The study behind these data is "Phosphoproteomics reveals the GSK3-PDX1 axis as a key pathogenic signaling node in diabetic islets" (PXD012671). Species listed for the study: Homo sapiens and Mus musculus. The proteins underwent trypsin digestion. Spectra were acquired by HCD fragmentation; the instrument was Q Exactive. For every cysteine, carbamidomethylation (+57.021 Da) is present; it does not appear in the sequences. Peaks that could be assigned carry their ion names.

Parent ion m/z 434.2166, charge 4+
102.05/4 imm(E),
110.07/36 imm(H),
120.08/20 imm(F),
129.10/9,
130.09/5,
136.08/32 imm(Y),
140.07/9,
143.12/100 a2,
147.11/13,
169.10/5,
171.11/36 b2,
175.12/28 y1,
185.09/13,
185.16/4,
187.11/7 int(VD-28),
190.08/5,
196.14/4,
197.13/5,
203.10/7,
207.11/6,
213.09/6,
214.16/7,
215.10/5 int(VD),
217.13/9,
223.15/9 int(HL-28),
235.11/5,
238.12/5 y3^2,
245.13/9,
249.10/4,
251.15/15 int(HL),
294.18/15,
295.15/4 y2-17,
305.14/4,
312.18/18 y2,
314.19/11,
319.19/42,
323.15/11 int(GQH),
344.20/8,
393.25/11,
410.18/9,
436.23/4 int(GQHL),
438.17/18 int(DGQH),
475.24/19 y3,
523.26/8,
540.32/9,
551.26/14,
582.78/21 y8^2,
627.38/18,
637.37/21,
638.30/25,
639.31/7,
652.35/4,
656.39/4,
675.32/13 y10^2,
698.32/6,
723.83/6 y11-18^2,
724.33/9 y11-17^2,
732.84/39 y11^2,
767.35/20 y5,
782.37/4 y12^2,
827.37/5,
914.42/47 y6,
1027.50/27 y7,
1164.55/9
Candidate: VAVDGQHLFEYYHR
How sure: 0.99
Formula: C80H112N22O22
Precursor mass error: +3.0 ppm
Explained intensity: 61%
Cleavages seen: 10 of 13
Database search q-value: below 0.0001
Observed mass: 1732.837 Da
Residues whose order the peaks leave open: V1-A2, G5-Q6, E10-Y11